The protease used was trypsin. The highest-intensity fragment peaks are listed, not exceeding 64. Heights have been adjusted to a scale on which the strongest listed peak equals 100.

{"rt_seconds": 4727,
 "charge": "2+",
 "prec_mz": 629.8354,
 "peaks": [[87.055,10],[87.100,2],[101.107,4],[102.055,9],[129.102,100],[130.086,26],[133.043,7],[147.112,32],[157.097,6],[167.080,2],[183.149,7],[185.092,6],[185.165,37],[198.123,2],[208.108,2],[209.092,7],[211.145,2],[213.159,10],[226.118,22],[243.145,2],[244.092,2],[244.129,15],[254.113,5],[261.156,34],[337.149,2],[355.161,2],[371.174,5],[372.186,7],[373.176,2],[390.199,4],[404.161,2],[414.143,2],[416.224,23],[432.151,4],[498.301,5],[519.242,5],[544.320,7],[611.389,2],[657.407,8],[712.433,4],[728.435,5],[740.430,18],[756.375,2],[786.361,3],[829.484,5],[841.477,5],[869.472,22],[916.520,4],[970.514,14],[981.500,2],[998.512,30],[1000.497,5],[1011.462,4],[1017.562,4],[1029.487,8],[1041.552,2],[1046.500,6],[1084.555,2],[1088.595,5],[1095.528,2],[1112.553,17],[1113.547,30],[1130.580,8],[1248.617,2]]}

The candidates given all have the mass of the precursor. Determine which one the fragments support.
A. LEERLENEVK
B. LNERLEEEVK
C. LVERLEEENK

Select C (LVERLEEENK). The b and y ions that match come to 2 for A, 2 for B and 12 for C.

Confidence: firm, 99%
Labelled peaks:
  147.112 y1
  261.156 y2
  390.199 y3
  519.242 y4
  1046.500 y8
  213.159 b2
  498.301 b4
  611.389 b5
  740.430 b6
  869.472 b7
  998.512 b8
  1112.553 b9
  129.102 y1-H2O
  130.086 y1-NH3
  243.145 y2-H2O
  244.129 y2-NH3
  372.186 y3-H2O
  373.176 y3-NH3
  1029.487 y8-NH3
  981.500 b8-NH3
  1095.528 b9-NH3
  185.165 a2
  712.433 a6
  841.477 a7
  970.514 a8
  1084.555 a9
  244.092 EN internal
  87.055 imm(N)
  101.107 imm(K)
  102.055 imm(E)